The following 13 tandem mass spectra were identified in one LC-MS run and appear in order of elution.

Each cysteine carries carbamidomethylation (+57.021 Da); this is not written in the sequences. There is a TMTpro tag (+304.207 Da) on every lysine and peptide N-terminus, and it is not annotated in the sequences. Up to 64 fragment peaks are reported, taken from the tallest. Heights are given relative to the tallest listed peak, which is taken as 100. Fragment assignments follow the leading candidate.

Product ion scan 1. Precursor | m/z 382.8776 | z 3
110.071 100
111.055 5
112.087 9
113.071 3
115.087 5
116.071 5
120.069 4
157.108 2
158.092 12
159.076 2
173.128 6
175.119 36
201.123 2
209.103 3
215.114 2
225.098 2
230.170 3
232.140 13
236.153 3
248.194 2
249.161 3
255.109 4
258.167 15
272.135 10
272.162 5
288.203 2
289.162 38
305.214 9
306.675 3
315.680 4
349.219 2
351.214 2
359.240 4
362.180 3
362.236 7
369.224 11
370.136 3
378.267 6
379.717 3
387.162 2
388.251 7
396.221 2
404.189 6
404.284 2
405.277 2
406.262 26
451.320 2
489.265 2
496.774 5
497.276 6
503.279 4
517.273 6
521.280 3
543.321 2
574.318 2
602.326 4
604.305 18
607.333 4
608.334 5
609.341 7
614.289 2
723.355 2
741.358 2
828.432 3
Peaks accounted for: {"y1 +R": 175.12, "y2 +N": 289.16, "y3 +D": 404.19, "y4 +L": 517.27, "y5 +S": 604.31, "y6 +H": 741.36, "b1 +T": 406.26, "b2 +H": 543.32, "b2²⁺": 272.16, "b3²⁺ +S": 315.68, "y1-H2O": 157.11, "y1-NH3": 158.09, "y2-NH3": 272.14, "y3-NH3": 387.16, "y6-H2O": 723.36, "y6-H2O²⁺": 362.18, "b3-H2O²⁺": 306.68, "a1": 378.27, "int SL-CO": 173.13, "int SL": 201.12, "int HS": 225.10, "imm(H)": 110.07, "imm(R-NH3)": 112.09, "tag ion": 305.21}
Suggested sequence: THSLDNR 99%
Chemical formula: C41[13C]7H80N14[15N]2O16 | Bonds covered: 6 of 6 | Neutral mass: 1145.611 Da | Residues whose order the peaks leave open: none

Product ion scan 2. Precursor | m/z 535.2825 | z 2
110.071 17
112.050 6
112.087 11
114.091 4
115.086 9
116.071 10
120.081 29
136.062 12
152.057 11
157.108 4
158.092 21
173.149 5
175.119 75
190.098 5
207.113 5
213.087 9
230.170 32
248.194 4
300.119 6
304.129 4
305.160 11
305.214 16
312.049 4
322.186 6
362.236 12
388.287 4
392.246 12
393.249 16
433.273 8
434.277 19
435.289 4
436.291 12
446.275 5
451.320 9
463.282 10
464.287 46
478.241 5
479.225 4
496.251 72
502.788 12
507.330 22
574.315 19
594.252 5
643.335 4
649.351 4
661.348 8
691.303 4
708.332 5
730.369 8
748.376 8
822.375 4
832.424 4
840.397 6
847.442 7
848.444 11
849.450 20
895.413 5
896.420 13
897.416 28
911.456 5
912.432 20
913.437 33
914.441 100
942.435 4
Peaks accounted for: {"y1 +R": 175.12, "y2 +F": 322.19, "y4 +SS": 496.25, "y6 +PD": 708.33, "b1 +G": 362.24, "b3 +PD": 574.32, "b4 +S": 661.35, "b5 +S": 748.38, "y1-H2O": 157.11, "y1-NH3": 158.09, "y2-NH3": 305.16, "y4-H2O": 478.24, "y4-NH3": 479.23, "y5-NH3": 594.25, "y6-NH3": 691.30, "b4-H2O": 643.34, "b5-H2O": 730.37, "int PDS": 300.12, "imm(R-NH3)": 112.09, "imm(F)": 120.08, "tag ion": 305.21}
Suggested sequence: GPDSSFR 98%
Chemical formula: C40[13C]7H73N11[15N]2O15 | Bonds covered: 5 of 6 | Neutral mass: 1068.550 Da | Residues whose order the peaks leave open: P2-D3

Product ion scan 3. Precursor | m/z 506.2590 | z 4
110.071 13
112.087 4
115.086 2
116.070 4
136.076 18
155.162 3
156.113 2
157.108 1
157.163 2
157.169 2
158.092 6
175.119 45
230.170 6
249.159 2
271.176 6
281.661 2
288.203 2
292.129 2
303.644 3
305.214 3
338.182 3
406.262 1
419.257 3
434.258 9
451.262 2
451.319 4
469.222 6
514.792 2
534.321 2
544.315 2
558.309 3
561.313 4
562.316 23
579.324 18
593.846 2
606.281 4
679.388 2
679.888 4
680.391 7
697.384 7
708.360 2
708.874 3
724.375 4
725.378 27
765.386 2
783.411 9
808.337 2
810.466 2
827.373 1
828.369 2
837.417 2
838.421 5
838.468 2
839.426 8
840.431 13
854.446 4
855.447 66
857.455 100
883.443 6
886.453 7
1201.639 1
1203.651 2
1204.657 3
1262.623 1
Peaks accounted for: {"y1 +R": 175.12, "y2 +Y": 338.18, "y3 +M": 469.22, "y4 +H": 606.28, "y4²⁺": 303.64, "y6 +SD": 808.34, "b1 +N": 419.26, "b6²⁺": 514.79, "b7²⁺ +S": 558.31, "b10²⁺ +VSD": 708.87, "y1-H2O": 157.11, "y1-NH3": 158.09, "imm(H)": 110.07, "imm(R-NH3)": 112.09, "imm(Y)": 136.08, "tag ion": 305.21}
Suggested sequence: NVQRPESVSDHMYR 99%
Chemical formula: C79[13C]7H137N25[15N]2O27S | Bonds covered: 8 of 13 | Neutral mass: 2021.007 Da | Residues whose order the peaks leave open: V2-E6, S9-D10

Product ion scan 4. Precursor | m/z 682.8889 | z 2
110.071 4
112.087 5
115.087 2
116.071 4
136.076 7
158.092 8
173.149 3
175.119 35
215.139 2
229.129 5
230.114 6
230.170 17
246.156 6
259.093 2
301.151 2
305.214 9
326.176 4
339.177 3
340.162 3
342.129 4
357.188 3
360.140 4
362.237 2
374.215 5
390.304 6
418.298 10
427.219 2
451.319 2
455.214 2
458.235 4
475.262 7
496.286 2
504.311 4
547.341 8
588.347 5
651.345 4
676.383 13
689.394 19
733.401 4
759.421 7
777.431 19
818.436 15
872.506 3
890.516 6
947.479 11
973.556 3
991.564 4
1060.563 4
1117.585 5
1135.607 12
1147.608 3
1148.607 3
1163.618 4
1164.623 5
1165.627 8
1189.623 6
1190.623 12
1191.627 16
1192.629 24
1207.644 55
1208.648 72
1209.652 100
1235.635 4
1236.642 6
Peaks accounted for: {"y1 +R": 175.12, "y2 +A": 246.16, "y3 +Q": 374.22, "y4 +T": 475.26, "y5 +I": 588.35, "y6 +T": 689.39, "y7 +E": 818.44, "y8 +E": 947.48, "b1 +L": 418.30, "b2 +E": 547.34, "b3 +E": 676.38, "b4 +T": 777.43, "b5 +I": 890.52, "b6 +T": 991.56, "y1-NH3": 158.09, "y2-NH3": 229.13, "y3-NH3": 357.19, "y4-NH3": 458.24, "b4-H2O": 759.42, "b5-H2O": 872.51, "b6-H2O": 973.56, "a1": 390.30, "int TQA": 301.15, "int EET-H2O": 342.13, "int EET": 360.14, "imm(R-NH3)": 112.09, "tag ion": 305.21}
Suggested sequence: LEETITQAR 99%
Chemical formula: C52[13C]7H102N14[15N]2O20 | Bonds covered: 8 of 8 | Neutral mass: 1363.763 Da | Residues whose order the peaks leave open: none

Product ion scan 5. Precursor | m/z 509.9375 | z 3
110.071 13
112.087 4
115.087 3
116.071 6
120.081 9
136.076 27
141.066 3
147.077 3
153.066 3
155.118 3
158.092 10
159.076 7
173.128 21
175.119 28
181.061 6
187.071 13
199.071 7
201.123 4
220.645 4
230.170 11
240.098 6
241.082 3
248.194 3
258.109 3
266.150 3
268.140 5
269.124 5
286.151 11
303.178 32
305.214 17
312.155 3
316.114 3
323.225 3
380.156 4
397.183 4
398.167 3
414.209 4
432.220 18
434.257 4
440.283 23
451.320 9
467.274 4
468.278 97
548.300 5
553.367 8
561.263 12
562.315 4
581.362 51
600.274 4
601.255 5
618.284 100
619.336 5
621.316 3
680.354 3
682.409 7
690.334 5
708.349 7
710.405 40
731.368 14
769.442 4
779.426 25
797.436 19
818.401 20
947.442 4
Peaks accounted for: {"y1 +R": 175.12, "y2 +Q": 303.18, "y3 +E": 432.22, "y4 +E": 561.26, "y5 +G": 618.28, "y6 +L": 731.37, "y7 +S": 818.40, "y8 +E": 947.44, "b1 +Y": 468.28, "b2 +L": 581.36, "b3 +E": 710.41, "b4 +S": 797.44, "y1-NH3": 158.09, "y2-NH3": 286.15, "y3-H2O": 414.21, "y5-H2O": 600.27, "y5-NH3": 601.26, "b4-H2O": 779.43, "a1": 440.28, "a2": 553.37, "a3": 682.41, "a4": 769.44, "int GE-CO": 159.08, "int SL-CO": 173.13, "int GE": 187.07, "int SL": 201.12, "int EQ-H2O": 240.10, "int EQ": 258.11, "int GEE": 316.11, "imm(R-NH3)": 112.09, "imm(Y)": 136.08, "tag ion": 305.21}
Suggested sequence: YLESLGEEQR 99%
Chemical formula: C60[13C]7H107N15[15N]2O23 | Bonds covered: 9 of 9 | Neutral mass: 1526.791 Da | Residues whose order the peaks leave open: none

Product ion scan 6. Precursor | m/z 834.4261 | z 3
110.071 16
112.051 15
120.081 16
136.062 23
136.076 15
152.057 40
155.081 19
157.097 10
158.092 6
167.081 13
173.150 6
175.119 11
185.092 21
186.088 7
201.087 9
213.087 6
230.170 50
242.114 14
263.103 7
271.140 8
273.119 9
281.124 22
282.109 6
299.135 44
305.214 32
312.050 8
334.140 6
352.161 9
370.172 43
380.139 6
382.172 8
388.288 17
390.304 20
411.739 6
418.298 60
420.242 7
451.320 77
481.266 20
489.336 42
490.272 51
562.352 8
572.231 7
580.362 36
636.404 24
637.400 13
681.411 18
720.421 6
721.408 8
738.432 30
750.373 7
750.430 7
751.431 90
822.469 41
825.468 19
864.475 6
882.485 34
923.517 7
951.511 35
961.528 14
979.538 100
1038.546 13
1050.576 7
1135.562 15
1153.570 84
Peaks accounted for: {"y1 +K": 451.32, "y2 +E": 580.36, "y3 +T": 681.41, "y4 +G": 738.43, "y5 +S": 825.47, "y6 +G": 882.49, "y7 +P": 979.54, "y7²⁺": 490.27, "y8 +A": 1050.58, "b1 +I": 418.30, "b2 +A": 489.34, "b3 +F": 636.40, "b4 +D": 751.43, "b5 +A": 822.47, "b6 +E": 951.51, "b7 +S": 1038.55, "b8 +D": 1153.57, "y2-H2O": 562.35, "y4-H2O": 720.42, "y4-NH3": 721.41, "y6-H2O": 864.48, "y7-H2O": 961.53, "y7-H2O²⁺": 481.27, "b8-H2O": 1135.56, "a1": 390.30, "a6": 923.52, "int PG": 155.08, "int PS-CO": 157.10, "int NA-CO": 158.09, "int PS-H2O": 167.08, "int PS": 185.09, "int NA": 186.09, "int AE": 201.09, "int DP": 213.09, "int PGS": 242.11, "int FD": 263.10, "int SNA": 273.12, "int PSN-H2O": 281.12, "int PSN": 299.14, "int AFD": 334.14, "int PSNA": 370.17, "imm(F)": 120.08, "tag ion": 305.21}
Suggested sequence: IAFDAESDPSNAPGSGTEK 99%
Chemical formula: C95[13C]14H171N23[15N]4O39 | Bonds covered: 16 of 18 | Neutral mass: 2500.256 Da | Residues whose order the peaks leave open: P9-N11

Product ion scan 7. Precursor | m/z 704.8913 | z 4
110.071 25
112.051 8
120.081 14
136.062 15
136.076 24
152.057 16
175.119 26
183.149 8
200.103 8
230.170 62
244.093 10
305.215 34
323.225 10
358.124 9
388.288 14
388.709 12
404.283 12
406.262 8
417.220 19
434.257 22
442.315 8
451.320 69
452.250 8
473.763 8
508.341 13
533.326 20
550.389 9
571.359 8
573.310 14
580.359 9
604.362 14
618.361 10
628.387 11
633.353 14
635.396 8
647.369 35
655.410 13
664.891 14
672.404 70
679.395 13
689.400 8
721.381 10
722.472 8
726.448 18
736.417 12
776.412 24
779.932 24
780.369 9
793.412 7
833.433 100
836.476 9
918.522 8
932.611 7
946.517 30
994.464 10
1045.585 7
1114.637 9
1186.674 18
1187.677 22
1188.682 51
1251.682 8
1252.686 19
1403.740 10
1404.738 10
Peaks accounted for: {"y1 +K": 451.32, "y2²⁺ +K": 442.32, "y4²⁺ +EE": 571.36, "y6²⁺ +SE": 679.40, "y7²⁺ +N": 736.42, "y8²⁺ +S": 779.93, "y9²⁺ +L": 836.48, "b1 +E": 434.26, "b2 +V": 533.33, "b3 +N": 647.37, "b4 +E": 776.41, "b5 +G": 833.43, "b6 +I": 946.52, "a1": 406.26, "a6": 918.52, "tag ion": 305.22}
Suggested sequence: EVNEGIQALSNSEEEKK 99%
Chemical formula: C102[13C]21H205N25[15N]6O42 | Bonds covered: 13 of 16 | Neutral mass: 2815.536 Da | Residues whose order the peaks leave open: Q7-A8, S12-E13

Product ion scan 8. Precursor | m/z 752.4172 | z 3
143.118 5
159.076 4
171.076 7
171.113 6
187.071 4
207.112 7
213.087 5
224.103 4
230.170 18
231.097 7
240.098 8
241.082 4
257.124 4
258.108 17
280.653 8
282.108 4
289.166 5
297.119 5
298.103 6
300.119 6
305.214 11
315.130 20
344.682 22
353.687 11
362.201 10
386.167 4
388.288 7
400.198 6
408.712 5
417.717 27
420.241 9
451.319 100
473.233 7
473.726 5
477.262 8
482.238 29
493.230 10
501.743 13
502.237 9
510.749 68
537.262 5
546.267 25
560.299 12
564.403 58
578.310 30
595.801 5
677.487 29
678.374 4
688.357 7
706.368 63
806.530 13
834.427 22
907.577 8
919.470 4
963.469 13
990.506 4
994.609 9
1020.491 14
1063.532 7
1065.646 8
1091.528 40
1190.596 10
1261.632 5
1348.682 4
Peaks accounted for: {"y1 +K": 451.32, "y2 +L": 564.40, "y3 +L": 677.49, "y4 +E": 806.53, "y5 +T": 907.58, "y6 +S": 994.61, "y7 +A": 1065.65, "b1 +D": 420.24, "b2 +G": 477.26, "b3 +T": 578.31, "b4 +Q": 706.37, "b5 +Q": 834.43, "b6 +E": 963.47, "b7 +G": 1020.49, "b8 +A": 1091.53, "b9 +V": 1190.60, "b10 +A": 1261.63, "b3-H2O": 560.30, "b4-H2O": 688.36, "a4": 678.37, "a8": 1063.53, "int AV-CO": 143.12, "int GT": 159.08, "int AV": 171.11, "int EG": 187.07, "int TE-H2O": 213.09, "int TE": 231.10, "int QE-H2O": 240.10, "int QQ": 257.12, "int QE": 258.11, "int QEG-H2O": 297.12, "int QEG": 315.13, "int QQE": 386.17, "tag ion": 305.21}
Suggested sequence: DGTQQEGAVASTELLK 99%
Chemical formula: C84[13C]14H165N21[15N]4O34 | Bonds covered: 15 of 15 | Neutral mass: 2254.230 Da | Residues whose order the peaks leave open: none

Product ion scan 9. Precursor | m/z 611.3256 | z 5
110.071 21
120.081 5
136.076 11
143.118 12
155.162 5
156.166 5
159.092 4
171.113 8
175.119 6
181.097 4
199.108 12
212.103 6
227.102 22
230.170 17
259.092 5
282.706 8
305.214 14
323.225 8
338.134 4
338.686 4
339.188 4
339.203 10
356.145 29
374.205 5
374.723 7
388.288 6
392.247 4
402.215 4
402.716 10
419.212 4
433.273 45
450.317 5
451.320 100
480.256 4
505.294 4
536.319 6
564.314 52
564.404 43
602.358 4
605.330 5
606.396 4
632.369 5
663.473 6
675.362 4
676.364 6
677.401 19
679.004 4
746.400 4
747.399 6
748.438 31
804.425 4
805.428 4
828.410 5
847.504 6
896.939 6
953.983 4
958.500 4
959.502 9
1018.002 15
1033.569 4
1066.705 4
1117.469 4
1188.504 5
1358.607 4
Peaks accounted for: {"y1 +K": 451.32, "y2 +L": 564.40, "y2²⁺": 282.71, "y3 +V": 663.47, "b1 +Q": 433.27, "b2 +M": 564.31, "b3 +I": 677.40, "b4 +A": 748.44, "b5 +V": 847.50, "b7 +AD": 1033.57, "b12²⁺": 828.41, "b13²⁺ +H": 896.94, "b15²⁺ +LE": 1018.00, "b15³⁺": 679.00, "a2": 536.32, "int AV-CO": 143.12, "int AV": 171.11, "int EP-CO": 199.11, "int EP": 227.10, "int EE": 259.09, "int EPE-H2O": 338.13, "int EPE": 356.15, "imm(H)": 110.07, "tag ion": 305.21}
Suggested sequence: QMIAVADENQNHHLEPEEVLK 99%
Chemical formula: C120[13C]14H216N32[15N]4O42S | Bonds covered: 12 of 20 | Neutral mass: 3051.592 Da | Residues whose order the peaks leave open: A6-D7, E8-H12, L14-E15, P16-E18

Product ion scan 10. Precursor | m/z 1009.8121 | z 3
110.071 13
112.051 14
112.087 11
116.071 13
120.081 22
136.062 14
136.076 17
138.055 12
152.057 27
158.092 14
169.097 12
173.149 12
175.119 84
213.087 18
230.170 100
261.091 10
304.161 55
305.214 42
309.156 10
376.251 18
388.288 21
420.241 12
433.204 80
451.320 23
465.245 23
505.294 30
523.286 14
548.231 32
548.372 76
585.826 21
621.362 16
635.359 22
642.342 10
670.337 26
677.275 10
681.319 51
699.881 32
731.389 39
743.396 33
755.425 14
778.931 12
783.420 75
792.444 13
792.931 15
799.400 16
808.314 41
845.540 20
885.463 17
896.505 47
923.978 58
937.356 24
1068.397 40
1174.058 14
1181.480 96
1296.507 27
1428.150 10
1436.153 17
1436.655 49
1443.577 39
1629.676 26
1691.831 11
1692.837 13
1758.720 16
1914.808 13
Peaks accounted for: {"y1 +R": 175.12, "y2 +E": 304.16, "y3 +E": 433.20, "y4 +D": 548.23, "y5 +E": 677.28, "y6 +M": 808.31, "y7 +E": 937.36, "y8 +M": 1068.40, "y9 +I": 1181.48, "y10 +D": 1296.51, "y11 +F": 1443.58, "y13 +SV": 1629.68, "y14 +E": 1758.72, "y16 +GV": 1914.81, "y17²⁺ +K": 1174.06, "b1 +C": 465.25, "b3 +TD": 681.32, "b5²⁺ +KG": 585.83, "b6²⁺ +V": 635.36, "b7²⁺ +E": 699.88, "b8²⁺ +S": 743.40, "b9²⁺ +V": 792.93, "b11²⁺ +FD": 923.98, "y1-NH3": 158.09, "int ME": 261.09, "imm(R-NH3)": 112.09, "imm(F)": 120.08, "tag ion": 305.21}
Suggested sequence: CTDKGVESVFDIMEMEDEER 99%
Chemical formula: C114[13C]14H205N27[15N]4O46S3 | Bonds covered: 18 of 19 | Neutral mass: 3026.414 Da | Residues whose order the peaks leave open: T2-D3

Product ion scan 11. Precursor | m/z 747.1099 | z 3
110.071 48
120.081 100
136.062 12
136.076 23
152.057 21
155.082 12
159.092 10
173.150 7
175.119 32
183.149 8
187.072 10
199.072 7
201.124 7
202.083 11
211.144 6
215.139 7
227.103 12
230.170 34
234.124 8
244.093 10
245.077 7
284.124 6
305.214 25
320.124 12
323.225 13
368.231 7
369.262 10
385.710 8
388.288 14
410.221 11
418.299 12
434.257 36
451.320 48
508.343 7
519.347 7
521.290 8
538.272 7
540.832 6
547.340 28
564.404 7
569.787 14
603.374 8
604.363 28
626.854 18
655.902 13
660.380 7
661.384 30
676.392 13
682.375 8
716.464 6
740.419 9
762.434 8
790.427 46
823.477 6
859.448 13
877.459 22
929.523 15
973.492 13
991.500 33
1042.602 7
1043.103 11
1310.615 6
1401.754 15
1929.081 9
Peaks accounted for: {"y1 +R": 175.12, "y8": 929.52, "y12": 1401.75, "b1²⁺ +K": 369.26, "b6²⁺": 655.90, "y3-NH3": 368.23, "imm(F)": 120.08, "tag ion": 305.21}
Suggested sequence: KTPFIDMINSVPLR 90%
Chemical formula: C90[13C]14H173N21[15N]4O26S | Bonds covered: 4 of 13 | Neutral mass: 2238.308 Da | Residues whose order the peaks leave open: P3-D6, M7-L13

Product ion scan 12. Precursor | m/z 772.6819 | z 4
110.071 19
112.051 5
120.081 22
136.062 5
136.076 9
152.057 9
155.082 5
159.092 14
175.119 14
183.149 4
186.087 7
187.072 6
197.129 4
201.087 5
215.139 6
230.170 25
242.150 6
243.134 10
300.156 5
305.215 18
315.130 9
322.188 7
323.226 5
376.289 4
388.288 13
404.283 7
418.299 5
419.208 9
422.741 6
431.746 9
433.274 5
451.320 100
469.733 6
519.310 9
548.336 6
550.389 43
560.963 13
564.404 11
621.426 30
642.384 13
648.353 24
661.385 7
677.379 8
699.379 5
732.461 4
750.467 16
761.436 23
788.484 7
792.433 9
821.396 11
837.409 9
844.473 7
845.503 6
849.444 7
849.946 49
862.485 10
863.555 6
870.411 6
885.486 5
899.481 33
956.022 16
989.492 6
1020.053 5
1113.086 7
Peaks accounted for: {"y1 +K": 451.32, "y2 +V": 550.39, "y3 +A": 621.43, "y4 +E": 750.47, "y5 +L": 863.56, "b1 +V": 404.28, "b2 +D": 519.31, "b3 +E": 648.35, "b4 +L": 761.44, "b5 +T": 862.49, "b8²⁺ +CEK": 792.43, "b9²⁺ +D": 849.95, "b10²⁺ +V": 899.48, "b11²⁺ +L": 956.02, "b12²⁺ +Q": 1020.05, "b14²⁺ +GE": 1113.09, "y4-H2O": 732.46, "b5-H2O": 844.47, "a1": 376.29, "int QG": 186.09, "int GE": 187.07, "int LT-H2O": 197.13, "int EA": 201.09, "int LT": 215.14, "int LQ": 242.15, "int EL": 243.13, "int GEL": 300.16, "int QGE": 315.13, "int KD": 548.34, "int EKD": 677.38, "int CEKD": 837.41, "tag ion": 305.22}
Suggested sequence: VDELTCEKDVLQGELEAVK 99%
Chemical formula: C116[13C]21H230N26[15N]6O44S | Bonds covered: 15 of 18 | Neutral mass: 3086.698 Da | Residues whose order the peaks leave open: C6-K8, G13-E14

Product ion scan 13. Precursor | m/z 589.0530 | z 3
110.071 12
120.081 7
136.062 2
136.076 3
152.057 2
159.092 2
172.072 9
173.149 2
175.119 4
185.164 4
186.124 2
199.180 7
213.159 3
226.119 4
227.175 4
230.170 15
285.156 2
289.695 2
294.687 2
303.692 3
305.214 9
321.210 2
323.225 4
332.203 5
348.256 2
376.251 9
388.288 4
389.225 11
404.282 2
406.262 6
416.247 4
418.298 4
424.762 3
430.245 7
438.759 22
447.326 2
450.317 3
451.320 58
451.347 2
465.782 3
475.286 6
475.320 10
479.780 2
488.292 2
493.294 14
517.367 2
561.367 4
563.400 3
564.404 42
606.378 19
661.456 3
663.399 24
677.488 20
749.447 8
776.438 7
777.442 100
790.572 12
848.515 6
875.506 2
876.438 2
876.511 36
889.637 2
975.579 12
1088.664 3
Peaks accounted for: {"y1 +K": 451.32, "y2 +L": 564.40, "y3 +L": 677.49, "y4 +L": 790.57, "y5 +V": 889.64, "b1 +T": 406.26, "b2 +S": 493.29, "b3 +L": 606.38, "b4 +G": 663.40, "b5 +N": 777.44, "b6 +V": 876.51, "b7 +V": 975.58, "b8 +L": 1088.66, "b2-H2O": 475.29, "a5": 749.45, "a6": 848.52, "int GN": 172.07, "int VL-CO": 185.16, "int LL-CO": 199.18, "int VL": 213.16, "int LL": 227.18, "int LGN": 285.16, "tag ion": 305.21}
Suggested sequence: TSLGNVVLLLK 99%
Chemical formula: C69[13C]14H147N15[15N]4O21 | Bonds covered: 10 of 10 | Neutral mass: 1764.137 Da | Residues whose order the peaks leave open: none

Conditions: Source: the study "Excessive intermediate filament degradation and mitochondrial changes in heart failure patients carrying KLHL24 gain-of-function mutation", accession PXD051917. The specimen is from Homo sapiens. The peptides result from digestion with trypsin. MS/MS on Orbitrap Exploris 480, fragmentation by HCD.